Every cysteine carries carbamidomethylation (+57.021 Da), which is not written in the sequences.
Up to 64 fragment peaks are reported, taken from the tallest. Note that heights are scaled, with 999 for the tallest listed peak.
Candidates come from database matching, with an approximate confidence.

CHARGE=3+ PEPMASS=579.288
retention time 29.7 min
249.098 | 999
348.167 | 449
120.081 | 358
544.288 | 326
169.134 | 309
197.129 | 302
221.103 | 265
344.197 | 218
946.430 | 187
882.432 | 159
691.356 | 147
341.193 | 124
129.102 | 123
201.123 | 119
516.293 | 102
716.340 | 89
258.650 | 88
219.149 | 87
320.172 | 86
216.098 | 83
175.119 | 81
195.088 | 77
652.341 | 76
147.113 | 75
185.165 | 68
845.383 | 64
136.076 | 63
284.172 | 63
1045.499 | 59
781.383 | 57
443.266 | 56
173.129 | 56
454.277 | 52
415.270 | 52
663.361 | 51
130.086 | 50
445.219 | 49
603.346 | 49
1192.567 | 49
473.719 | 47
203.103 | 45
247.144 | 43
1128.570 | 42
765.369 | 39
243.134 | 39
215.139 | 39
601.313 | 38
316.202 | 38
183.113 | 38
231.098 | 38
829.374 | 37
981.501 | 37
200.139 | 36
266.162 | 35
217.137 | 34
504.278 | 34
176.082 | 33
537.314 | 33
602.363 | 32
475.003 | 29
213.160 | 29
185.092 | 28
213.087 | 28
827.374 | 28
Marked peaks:
mz,ion
147.113,y1+ +K
284.172,y2+ +H
341.193,y3+ +G
454.277,y4+ +I
601.313,y5+ +M[Oxidation]
716.340,y6+ +D
845.383,y7+ +E
946.430,y8+ +T
473.719,y8++
1045.499,y9+ +V
1192.567,y10+ +F
249.098,b2+ +[Gln->pyro-Glu]-QH
348.167,b3+ +V
445.219,b4+ +P
544.288,b5+ +V
691.356,b6+ +F
129.102,y1-H2O+
130.086,y1-NH3+
266.162,y2-H2O+
537.314,y5-CH4SO+
652.341,y6-CH4SO+
781.383,y7-CH4SO+
827.374,y7-H2O+
882.432,y8-CH4SO+
981.501,y9-CH4SO+
1128.570,y10-CH4SO+
221.103,a2+
320.172,a3+
516.293,a5+
663.361,a6+
169.134,int. VP-CO
173.129,int. VT-CO
183.113,int. VT-H2O
195.088,int. GH
197.129,int. VP
201.123,int. VT
203.103,int. TE-CO
213.087,int. TE-H2O
219.149,int. VF-CO
231.098,int. TE
247.144,int. VF
344.197,int. PVF
443.266,int. VPVF
120.081,Imm-F
Leading candidate: [Gln->pyro-Glu]-QHVPVFVTEDM[Oxidation]IGHK
Match confidence: almost certain, 99%
Modified residues: cyclisation to pyroglutamate on the N-terminus and oxidation on M11; Intensity explained: 86%; Cleavages seen: 13 of 14; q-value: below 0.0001; Protein match: Small ribosomal subunit protein uS19 (rpsS, B6EPS9); Position in protein: 56-70; Taxon: Aliivibrio salmonicida; Measured neutral mass: 1734.842 Da; Order not fixed by the main ion series: Q1-H2

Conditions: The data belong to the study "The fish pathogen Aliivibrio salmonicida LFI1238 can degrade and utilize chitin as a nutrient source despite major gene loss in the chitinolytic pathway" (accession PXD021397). Organism: Aliivibrio salmonicida LFI1238. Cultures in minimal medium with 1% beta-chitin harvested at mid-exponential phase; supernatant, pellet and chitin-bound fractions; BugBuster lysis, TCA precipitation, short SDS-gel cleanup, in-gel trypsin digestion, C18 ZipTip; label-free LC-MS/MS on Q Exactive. The sample was digested using trypsin. Tandem mass spectra were obtained on Q Exactive by means of HCD fragmentation.